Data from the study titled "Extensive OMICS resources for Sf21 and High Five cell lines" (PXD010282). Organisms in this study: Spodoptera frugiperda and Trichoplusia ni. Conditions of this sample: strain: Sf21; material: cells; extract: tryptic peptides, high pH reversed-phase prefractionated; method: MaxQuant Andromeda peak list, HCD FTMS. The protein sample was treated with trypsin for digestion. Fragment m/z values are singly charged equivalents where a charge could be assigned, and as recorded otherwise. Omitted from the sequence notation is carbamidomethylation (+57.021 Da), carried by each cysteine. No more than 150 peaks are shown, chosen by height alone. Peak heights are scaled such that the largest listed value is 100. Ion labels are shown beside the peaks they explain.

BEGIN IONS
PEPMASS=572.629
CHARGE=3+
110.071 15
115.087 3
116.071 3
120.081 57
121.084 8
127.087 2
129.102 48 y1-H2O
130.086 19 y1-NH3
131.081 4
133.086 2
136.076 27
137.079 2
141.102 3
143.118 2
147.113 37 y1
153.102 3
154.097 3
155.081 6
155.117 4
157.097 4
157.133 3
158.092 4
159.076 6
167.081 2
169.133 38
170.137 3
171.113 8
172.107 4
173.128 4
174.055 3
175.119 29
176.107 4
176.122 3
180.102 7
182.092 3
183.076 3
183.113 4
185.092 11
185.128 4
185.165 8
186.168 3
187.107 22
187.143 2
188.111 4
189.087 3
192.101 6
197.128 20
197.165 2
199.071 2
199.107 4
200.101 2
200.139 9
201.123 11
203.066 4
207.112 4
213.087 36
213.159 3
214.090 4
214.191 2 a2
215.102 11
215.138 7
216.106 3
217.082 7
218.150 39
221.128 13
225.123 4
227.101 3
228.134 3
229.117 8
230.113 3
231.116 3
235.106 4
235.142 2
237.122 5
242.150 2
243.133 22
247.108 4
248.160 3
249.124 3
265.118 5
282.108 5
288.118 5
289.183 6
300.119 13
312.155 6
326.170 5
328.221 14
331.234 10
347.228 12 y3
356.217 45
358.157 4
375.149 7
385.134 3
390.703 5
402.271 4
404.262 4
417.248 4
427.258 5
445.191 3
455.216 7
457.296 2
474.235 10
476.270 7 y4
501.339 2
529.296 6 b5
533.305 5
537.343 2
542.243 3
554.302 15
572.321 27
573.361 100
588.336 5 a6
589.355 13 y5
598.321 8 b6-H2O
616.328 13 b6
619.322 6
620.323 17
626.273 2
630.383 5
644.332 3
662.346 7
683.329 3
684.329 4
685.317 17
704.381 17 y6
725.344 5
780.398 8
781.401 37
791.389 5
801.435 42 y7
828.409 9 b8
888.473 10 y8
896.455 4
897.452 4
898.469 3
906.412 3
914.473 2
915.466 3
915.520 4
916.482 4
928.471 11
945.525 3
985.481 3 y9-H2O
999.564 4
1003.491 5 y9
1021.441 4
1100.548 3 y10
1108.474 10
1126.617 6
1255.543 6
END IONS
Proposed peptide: KISEASPDSPDLESLK
How sure: 99%
Other candidates: none close
Mods: none
Molecular formula: C73H122N18O29
Calculated mass: 1714.8625 Da
Share of listed intensity explained: 19%
Cleavages seen: 10 of 15
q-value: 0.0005
Neutral mass: 1714.865 Da
Order taken from the database: K1-A5, S14-L15